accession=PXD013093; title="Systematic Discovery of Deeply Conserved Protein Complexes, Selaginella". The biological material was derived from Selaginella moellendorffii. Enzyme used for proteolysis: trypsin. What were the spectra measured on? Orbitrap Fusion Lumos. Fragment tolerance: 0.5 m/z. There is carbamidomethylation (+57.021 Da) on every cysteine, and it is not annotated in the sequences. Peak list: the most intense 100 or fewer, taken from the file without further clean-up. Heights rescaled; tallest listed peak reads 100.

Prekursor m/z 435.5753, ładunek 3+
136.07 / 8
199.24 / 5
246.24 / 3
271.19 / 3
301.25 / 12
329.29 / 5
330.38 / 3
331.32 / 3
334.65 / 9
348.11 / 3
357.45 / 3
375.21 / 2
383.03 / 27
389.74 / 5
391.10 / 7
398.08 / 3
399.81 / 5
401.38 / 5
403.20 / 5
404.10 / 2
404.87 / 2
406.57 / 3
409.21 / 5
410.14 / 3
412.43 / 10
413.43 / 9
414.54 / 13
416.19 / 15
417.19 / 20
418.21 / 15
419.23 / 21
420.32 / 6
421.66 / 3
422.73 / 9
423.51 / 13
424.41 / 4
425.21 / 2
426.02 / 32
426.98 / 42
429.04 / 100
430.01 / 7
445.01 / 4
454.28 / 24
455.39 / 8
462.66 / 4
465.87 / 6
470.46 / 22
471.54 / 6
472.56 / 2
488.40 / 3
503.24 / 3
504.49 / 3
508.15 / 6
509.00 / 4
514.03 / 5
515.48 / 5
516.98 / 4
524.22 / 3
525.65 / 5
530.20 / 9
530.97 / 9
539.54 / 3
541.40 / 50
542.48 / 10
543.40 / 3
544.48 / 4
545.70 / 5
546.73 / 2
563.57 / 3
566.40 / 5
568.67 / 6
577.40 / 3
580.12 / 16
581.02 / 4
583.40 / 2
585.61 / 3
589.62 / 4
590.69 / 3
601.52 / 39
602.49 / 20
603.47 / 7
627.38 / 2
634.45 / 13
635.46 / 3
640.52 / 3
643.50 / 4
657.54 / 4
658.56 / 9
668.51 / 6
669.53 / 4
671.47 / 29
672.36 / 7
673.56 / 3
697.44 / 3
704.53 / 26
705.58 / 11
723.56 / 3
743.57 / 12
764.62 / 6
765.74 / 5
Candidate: RELAAYFAHVK
Confidence: confident
Modifications: none | Molecular formula: C61H93N17O15 | Matched intensity: 30% | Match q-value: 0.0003 | Observed mass: 1303.704 Da | Order not fixed by the main ion series: R1-A4, A8-H9
Ions assigned:
* 541.40 = b5+
* 601.52 = y5+
* 426.02 = b7++
* 383.03 = y6++
* 704.53 = b6+
* 470.46 = b4+
* 602.49 = y5+ iso1
* 580.12 = b10++
* 301.25 = y5++
* 705.58 = b6+ iso1
* 542.48 = b5+ iso1
* 136.07 = imm Y
* 471.54 = b4+ iso1
* 246.24 = y2+